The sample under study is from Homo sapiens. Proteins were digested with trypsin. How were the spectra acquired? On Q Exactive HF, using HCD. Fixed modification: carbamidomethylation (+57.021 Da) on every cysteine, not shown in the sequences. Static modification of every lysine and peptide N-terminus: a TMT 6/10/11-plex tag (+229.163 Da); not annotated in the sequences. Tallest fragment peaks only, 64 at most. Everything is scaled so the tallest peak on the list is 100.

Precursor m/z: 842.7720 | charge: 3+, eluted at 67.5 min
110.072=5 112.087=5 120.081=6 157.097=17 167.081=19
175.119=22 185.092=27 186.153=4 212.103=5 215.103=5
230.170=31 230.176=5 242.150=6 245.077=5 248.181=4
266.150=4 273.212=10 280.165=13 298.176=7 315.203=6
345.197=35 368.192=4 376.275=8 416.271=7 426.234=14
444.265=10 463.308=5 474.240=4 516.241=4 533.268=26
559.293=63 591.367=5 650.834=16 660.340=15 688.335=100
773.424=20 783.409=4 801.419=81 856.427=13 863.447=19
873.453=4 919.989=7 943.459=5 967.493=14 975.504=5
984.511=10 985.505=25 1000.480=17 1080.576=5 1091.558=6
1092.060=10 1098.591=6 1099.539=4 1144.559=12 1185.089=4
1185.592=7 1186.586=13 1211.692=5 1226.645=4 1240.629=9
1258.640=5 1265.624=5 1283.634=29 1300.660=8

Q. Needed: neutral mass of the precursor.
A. 2525.294 Da, the result of (m/z minus 1.00728) times 3.

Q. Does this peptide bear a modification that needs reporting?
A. None.

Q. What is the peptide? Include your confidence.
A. DVDELPSLQPSVGSPSRPSSSR (very strong, 99%)

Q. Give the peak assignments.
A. imm. R-NH3 at 112.09 | internal VG at 157.10 | internal PS-H2O at 167.08 | y1+ at 175.12 | internal PS at 185.09 | internal VD at 215.10 | whole tag at 230.17 | internal LQ at 242.15 | internal DE at 245.08 | internal LPS-H2O at 280.17 | internal LPS at 298.18 | b1+ at 345.20 | a2+ at 416.27 | internal PSLQ at 426.23 | b2+ at 444.27 | y5-NH3+ at 516.24 | y5+ at 533.27 | b3+ at 559.29 | y13++ at 650.83 | a4+ at 660.34 | b4+ at 688.34 | a5+ at 773.42 | b5-H2O+ at 783.41 | b5+ at 801.42 | y8-NH3+ at 856.43 | y17++ at 863.45 | y8+ at 873.45 | y18++ at 919.99 | y9-NH3+ at 943.46 | b7-H2O+ at 967.49 | y19-H2O++ at 975.50 | y19++ at 984.51 | b7+ at 985.51 | y10-NH3+ at 1000.48 | b8-H2O+ at 1080.58 | y21++ at 1091.56 | y21++ isotope at 1092.06 | b8+ at 1098.59 | y11-NH3+ at 1099.54 | y12-H2O+ at 1185.59 | y12-NH3+ at 1186.59 | b9+ at 1226.65 | y13-NH3+ at 1283.63 | y13+ at 1300.66